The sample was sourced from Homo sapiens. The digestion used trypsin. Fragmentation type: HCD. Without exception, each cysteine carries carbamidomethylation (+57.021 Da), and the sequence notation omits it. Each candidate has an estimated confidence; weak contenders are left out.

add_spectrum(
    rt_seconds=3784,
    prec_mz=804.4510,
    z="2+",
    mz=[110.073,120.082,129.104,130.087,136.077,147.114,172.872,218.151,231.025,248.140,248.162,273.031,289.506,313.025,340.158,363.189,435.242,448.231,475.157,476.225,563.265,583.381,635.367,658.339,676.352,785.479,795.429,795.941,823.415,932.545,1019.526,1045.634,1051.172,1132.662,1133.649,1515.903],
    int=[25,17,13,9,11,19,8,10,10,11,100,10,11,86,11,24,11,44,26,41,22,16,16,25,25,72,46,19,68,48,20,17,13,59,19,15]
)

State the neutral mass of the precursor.
1606.887 Da, from (m/z − 1.00728) × 2.

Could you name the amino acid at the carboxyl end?
The residue is lysine (K).

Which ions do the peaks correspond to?
y1 at 147.114, y2 at 248.162, y3 at 363.189, y7 at 785.479, y8 at 932.545, y9 at 1045.634, y10 at 1132.662, y11²⁺ at 635.367, b4 at 476.225, b5 at 563.265, b6 at 676.352, b7 at 823.415, b9 at 1019.526, y1-H2O at 129.104, y1-NH3 at 130.087, b6-H2O at 658.339, a4 at 448.231, precursor-H2O²⁺ at 795.429, precursor-NH3²⁺ at 795.941, imm(H) at 110.073, imm(F) at 120.082

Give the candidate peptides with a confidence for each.
(pyro)-QNIHSLFPVLIDTK
Probability: 99%

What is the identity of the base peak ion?
Assignment for m/z 248.162: y2, i.e. the last 2 residues (TK), charge 1+.

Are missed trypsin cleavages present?
Count: 0.

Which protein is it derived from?
Poly(A)-specific ribonuclease PNLDC1 (PNLDC1, Q8NA58), residues 281 to 294.

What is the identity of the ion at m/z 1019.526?
The ion b9 gives the peak at m/z 1019.526; it corresponds to the first 9 residues (QNIHSLFPV), charge 1+.